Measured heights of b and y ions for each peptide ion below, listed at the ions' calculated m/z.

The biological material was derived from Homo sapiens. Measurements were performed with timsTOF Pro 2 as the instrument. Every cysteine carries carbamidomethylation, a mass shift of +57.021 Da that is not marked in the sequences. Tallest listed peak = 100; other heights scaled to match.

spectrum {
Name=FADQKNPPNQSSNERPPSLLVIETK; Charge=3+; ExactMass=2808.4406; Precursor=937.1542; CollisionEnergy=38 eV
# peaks
* 334.140	96.39 b3+
* 462.198	85.45 b4+
* 490.287	100.00 y4+
* 590.293	83.64 b5+
* 704.336	77.29 b6+
}

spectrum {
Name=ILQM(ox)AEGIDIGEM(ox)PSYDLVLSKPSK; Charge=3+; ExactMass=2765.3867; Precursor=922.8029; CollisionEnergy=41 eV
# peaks
* 355.234	100.00 b3+
* 573.307	79.49 b5+
* 659.409	88.82 y6+
* 758.477	28.56 y7+
* 871.561	51.56 y8+
* 872.455	52.78 b8+
* 1097.551	88.82 y20++
* 1333.736	51.56 y12+
}

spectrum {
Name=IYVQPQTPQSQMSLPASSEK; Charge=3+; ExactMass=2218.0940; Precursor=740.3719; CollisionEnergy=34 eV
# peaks
* 276.155	25.51 y2+
* 277.155	57.23 b2+
* 309.658	56.98 y6++
* 363.187	43.55 y3+
* 376.223	75.24 b3+
* 450.219	53.37 y4+
* 475.237	19.59 y9++
* 504.282	83.50 b4+
* 521.257	53.08 y5+
* 582.782	29.64 y11++
* 601.334	10.83 b5+
* 618.309	100.00 y6+
* 646.811	36.60 y12++
* 695.338	73.19 y13++
* 729.393	30.66 b6+
* 731.393	39.43 y7+
* 745.861	43.55 y14++
* 818.425	56.20 y8+
* 830.441	55.42 b7+
* 858.417	48.46 y16++
* 922.446	33.50 y17++
* 949.466	34.01 y9+
* 1053.512	21.39 y19++
* 1055.552	35.57 b9+
* 1077.525	28.10 y10+
* 1142.584	27.59 b10+
* 1164.557	22.42 y11+
* 1270.643	21.13 b11+
* 1389.668	19.59 y13+
}

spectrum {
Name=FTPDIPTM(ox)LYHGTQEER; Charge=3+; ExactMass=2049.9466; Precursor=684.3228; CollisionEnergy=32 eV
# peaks
* 433.204	92.04 y3+
* 574.287	12.94 b5+
* 690.814	59.18 y11++
* 719.332	38.31 y6+
* 739.341	100.00 y12++
* 795.883	60.21 y13++
* 853.396	64.16 y14++
* 856.391	9.95 y7+
* 901.923	56.74 y15++
* 952.446	61.18 y16++
* 1019.454	48.27 y8+
* 1132.538	46.78 y9+
}

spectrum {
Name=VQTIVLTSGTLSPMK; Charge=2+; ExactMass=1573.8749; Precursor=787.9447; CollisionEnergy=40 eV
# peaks
* 228.134	48.27 b2+
* 329.182	70.26 b3+
* 375.206	100.00 y3+
* 442.266	71.14 b4+
* 462.238	71.53 y4+
* 541.334	33.62 b5+
* 654.419	84.03 b6+
* 676.370	29.32 y6+
* 733.391	46.56 y7+
* 820.423	37.94 y8+
* 842.498	72.41 b8+
* 921.471	55.18 y9+
* 1034.555	19.40 y10+
* 1113.651	11.64 b11+
* 1133.623	34.06 y11+
* 1246.708	49.56 y12+
* 1347.755	70.26 y13+
}

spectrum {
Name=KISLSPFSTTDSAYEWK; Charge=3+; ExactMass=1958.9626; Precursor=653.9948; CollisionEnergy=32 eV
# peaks
* 333.192	64.36 y2+
* 430.747	72.71 b8++
* 442.302	46.75 b4+
* 500.225	5.09 y8++
* 529.334	91.65 b5+
* 625.298	87.94 y4+
* 626.387	60.21 b6+
* 696.335	54.64 y5+
* 773.456	62.94 b7+
* 783.367	100.00 y6+
* 860.488	46.75 b8+
* 898.394	35.18 y7+
* 961.535	63.87 b9+
* 999.442	56.93 y8+
* 1062.583	25.00 b10+
* 1100.490	42.60 y9+
* 1177.610	33.33 b11+
* 1187.521	47.22 y10+
* 1334.590	41.67 y11+
}

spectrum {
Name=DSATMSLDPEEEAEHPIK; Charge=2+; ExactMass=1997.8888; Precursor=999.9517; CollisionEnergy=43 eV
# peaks
* 506.192	48.90 b5+
* 593.224	90.53 b6+
* 918.387	100.00 b9+
* 952.473	68.60 y8+
* 1178.569	57.67 y10+
* 1293.596	55.47 y11+
}